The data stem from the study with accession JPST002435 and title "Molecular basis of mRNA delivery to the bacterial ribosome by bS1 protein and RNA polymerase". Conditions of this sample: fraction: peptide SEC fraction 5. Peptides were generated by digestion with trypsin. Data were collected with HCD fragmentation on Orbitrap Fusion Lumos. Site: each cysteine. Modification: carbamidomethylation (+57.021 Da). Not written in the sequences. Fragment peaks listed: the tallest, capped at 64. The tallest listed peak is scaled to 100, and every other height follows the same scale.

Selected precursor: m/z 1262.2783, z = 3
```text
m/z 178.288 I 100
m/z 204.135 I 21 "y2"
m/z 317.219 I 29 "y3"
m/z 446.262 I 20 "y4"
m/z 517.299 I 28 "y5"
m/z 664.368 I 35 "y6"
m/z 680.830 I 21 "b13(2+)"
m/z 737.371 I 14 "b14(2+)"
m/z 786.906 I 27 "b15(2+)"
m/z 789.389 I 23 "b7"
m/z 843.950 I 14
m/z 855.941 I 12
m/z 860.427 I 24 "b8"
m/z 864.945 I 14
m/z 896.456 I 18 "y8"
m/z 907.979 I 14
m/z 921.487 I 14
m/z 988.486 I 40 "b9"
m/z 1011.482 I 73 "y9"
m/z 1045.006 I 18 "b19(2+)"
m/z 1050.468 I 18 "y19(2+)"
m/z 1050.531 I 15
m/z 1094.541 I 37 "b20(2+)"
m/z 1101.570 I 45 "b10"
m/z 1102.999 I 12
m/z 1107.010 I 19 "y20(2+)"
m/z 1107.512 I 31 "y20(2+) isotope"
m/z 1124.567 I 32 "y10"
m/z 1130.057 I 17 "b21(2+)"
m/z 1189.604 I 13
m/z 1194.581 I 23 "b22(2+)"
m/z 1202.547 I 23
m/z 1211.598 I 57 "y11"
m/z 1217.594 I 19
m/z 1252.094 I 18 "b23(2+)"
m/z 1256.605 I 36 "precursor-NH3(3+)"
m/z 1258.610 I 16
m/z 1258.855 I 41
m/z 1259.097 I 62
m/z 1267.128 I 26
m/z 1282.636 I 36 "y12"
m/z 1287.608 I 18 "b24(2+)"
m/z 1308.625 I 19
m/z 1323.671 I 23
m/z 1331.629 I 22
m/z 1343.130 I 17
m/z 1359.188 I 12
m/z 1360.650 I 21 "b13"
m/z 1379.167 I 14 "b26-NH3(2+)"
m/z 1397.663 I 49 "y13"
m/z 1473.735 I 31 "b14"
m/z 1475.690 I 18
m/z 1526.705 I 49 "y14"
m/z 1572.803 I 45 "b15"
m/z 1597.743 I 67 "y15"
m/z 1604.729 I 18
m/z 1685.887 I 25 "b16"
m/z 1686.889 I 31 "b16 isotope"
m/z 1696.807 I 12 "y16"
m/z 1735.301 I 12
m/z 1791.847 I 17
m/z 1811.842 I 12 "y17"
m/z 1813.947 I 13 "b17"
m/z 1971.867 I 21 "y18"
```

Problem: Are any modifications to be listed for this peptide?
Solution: No, none to report.

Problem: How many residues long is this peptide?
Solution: A total of 35 residues.

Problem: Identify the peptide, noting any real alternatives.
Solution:
- GRVEEFAAQLGSDIVLQCDVAEDASIDTMFAELGK (99%)

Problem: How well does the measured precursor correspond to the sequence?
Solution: Taking 1262.2730 as the calculated m/z, the error equals +4.2 ppm.

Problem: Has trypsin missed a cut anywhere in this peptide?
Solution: The sequence shows 1: after R2.

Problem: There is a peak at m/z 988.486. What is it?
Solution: You are looking at b9 at m/z 988.486, which corresponds to the first 9 residues (GRVEEFAAQ), charge 1+.